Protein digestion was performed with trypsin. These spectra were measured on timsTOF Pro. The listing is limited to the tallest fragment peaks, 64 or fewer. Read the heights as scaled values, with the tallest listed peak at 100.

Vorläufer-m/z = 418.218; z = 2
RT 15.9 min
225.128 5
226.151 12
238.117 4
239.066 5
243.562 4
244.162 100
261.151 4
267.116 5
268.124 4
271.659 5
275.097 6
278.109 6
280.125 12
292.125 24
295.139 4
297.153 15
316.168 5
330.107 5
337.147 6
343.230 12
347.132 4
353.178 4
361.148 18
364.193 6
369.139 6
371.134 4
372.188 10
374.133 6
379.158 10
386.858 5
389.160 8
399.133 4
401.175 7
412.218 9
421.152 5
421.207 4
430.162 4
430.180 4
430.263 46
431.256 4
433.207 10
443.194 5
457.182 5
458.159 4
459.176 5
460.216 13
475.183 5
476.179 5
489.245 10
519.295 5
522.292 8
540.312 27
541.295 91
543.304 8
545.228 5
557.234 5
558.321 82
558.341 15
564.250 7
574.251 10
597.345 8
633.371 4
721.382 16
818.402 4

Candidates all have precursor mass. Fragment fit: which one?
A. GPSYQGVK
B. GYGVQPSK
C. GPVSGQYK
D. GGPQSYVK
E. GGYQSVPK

Candidate E.

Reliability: 99%
Peak assignments: y2 (244.162), y3 (343.230), y4 (430.263), y5 (558.321), y6 (721.382), b3 (278.109), y2-H2O (226.151), y5-H2O (540.312), y5-NH3 (541.295), b5-H2O (475.183), b5-NH3 (476.179), b6-H2O (574.251), YQ internal (292.125), YQS-H2O internal (361.148), YQS internal (379.158), QSVP internal (412.218)